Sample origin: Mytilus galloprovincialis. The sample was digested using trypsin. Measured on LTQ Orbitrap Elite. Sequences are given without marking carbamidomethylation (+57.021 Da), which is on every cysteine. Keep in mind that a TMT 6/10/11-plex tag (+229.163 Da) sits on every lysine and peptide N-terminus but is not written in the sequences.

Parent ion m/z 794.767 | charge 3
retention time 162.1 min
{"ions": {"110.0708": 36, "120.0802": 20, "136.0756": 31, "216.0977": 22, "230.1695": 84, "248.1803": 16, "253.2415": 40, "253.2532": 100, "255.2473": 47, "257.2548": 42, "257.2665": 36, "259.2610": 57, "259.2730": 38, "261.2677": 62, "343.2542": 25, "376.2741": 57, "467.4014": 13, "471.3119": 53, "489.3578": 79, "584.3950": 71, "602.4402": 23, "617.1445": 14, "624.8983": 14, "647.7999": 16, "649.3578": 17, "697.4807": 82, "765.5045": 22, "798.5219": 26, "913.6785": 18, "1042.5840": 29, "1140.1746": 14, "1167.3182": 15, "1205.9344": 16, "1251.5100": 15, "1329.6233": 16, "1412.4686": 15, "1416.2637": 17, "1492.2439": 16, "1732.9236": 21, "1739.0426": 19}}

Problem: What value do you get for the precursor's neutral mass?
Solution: The value is 2381.279 Da, the product of (m/z − 1.00728) and 3.

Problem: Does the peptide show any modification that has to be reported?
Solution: Negative.

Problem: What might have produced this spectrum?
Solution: IQLLTEDCAESQYILK (99%)

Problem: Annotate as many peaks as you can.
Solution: Y immonium 136.0756, intact tag 230.1695, b1 343.2542, y1 376.2741, b2 471.3119, y2 489.3578, b3 584.3950, y3 602.4402, b4 697.4807, y4 765.5045, b5 798.5219, b7 1042.5840